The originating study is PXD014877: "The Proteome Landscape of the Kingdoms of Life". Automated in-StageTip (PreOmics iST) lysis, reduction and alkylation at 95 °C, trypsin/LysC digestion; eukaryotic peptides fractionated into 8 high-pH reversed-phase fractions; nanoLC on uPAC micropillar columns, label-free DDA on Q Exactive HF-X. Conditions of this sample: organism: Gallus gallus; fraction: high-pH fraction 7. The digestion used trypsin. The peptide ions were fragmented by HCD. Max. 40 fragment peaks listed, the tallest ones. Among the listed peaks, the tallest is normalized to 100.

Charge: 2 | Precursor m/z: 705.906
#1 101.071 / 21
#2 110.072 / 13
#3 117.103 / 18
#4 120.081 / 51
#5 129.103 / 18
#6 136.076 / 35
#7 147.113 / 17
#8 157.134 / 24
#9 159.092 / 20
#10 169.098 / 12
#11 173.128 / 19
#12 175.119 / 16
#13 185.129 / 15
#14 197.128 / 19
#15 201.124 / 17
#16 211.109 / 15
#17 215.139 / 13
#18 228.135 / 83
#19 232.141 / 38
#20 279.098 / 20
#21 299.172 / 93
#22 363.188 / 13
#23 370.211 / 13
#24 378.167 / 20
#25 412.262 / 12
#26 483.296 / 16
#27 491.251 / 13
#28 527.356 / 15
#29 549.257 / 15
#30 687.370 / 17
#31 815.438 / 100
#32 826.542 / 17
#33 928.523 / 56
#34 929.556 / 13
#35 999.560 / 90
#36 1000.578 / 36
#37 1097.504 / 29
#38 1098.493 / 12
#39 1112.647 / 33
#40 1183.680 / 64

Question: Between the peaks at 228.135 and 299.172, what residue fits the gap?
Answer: The gap amounts to 71.037; the matching residue is alanine (A) at residue mass 71.037.

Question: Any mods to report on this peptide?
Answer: Negative.

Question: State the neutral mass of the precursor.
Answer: The neutral mass is 1409.797 Da, from (m/z − 1.00728) × 2.

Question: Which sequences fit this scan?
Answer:
  VQAIAIGQALVDGR	99%

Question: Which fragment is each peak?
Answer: 815.438 -> y8 | 299.172 -> b3 | 999.560 -> y10 | 228.135 -> b2 | 1183.680 -> y12 | 928.523 -> y9 | 232.141 -> y2 | 1112.647 -> y11 | 157.134 -> int. AI-CO | 101.071 -> immonium Q | 175.119 -> y1 | 483.296 -> b5 | 185.129 -> int. AI | 211.109 -> b2-NH3 | 370.211 -> int. AIGQ